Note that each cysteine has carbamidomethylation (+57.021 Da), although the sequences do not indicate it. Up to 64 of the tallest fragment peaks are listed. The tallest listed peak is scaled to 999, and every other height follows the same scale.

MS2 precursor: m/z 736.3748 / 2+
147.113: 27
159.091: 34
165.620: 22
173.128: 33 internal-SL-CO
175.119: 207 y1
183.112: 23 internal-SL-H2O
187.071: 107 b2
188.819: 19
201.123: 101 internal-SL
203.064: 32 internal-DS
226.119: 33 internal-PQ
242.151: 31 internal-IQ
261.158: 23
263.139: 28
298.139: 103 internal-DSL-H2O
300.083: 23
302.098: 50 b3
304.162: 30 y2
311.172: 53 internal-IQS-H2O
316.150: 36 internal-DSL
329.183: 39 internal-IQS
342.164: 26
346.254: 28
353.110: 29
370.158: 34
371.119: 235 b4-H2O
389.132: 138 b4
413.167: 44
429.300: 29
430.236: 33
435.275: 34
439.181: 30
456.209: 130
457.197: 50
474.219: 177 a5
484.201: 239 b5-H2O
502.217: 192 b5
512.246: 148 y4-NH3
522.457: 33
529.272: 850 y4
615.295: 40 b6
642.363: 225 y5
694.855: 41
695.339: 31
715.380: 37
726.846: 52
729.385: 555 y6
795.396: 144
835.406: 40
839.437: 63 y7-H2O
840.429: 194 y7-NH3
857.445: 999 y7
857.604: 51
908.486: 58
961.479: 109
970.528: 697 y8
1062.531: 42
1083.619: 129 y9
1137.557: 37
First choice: ADDSLIQSLPQER [99%]
PTMs: none
Elemental formula: C61H102N18O24
Theoretical neutral mass: 1470.7314 Da
Bond coverage: 10 of 12
From protein: ABC transporter (B9G79_08140, A0A1Z3N7T1)
Position in protein: 259-271
Protein's organism: Bdellovibrio bacteriovorus
Precursor neutral mass: 1470.735 Da
Order not shown by the fragments: A1-D2, P10-Q11

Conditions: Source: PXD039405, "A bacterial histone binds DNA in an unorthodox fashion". Experimental condition: organism: Bdellovibrio bacteriovorus; material: cells; extract: whole cell extract; method: Q Exactive, HCD, 120 min gradient. Proteolysis was carried out with trypsin. Spectra were acquired by HCD fragmentation.